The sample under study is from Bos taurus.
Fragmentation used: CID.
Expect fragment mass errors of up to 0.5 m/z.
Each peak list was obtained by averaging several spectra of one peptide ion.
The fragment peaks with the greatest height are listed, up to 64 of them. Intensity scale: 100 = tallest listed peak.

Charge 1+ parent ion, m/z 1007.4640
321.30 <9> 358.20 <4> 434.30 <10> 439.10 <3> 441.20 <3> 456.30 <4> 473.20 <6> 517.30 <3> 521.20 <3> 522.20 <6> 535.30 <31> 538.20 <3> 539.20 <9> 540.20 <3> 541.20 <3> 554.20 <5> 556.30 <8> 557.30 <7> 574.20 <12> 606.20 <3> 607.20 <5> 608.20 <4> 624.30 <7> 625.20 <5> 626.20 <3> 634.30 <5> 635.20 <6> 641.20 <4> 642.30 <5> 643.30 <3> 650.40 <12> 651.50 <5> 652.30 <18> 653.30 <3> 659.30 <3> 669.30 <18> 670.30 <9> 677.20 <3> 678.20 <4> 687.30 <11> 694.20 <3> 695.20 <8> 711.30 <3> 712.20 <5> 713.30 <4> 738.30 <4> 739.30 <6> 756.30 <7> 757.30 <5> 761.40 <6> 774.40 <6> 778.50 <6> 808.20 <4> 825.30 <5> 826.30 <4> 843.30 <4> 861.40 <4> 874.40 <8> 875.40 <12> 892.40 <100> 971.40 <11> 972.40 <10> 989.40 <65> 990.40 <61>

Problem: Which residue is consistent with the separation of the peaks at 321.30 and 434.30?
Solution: Measured gap 113.00 versus residue mass 113.08: a match to leucine or isoleucine (L/I).

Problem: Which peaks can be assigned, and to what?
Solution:
321.30 y3
434.30 y4
535.30 y5
650.40 y6
892.40 y8
574.20 b5
687.30 b6
874.40 y8-H2O
875.40 y8-NH3
556.30 b5-H2O
669.30 b6-H2O
989.40 p-H2O
651.50 y6 isotope
670.30 b6-H2O isotope

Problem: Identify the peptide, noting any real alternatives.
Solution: DNQDTISSK, probability 99%

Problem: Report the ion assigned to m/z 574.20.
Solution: Identity of m/z 574.20: b5 - the first 5 residues (DNQDT), charge 1+.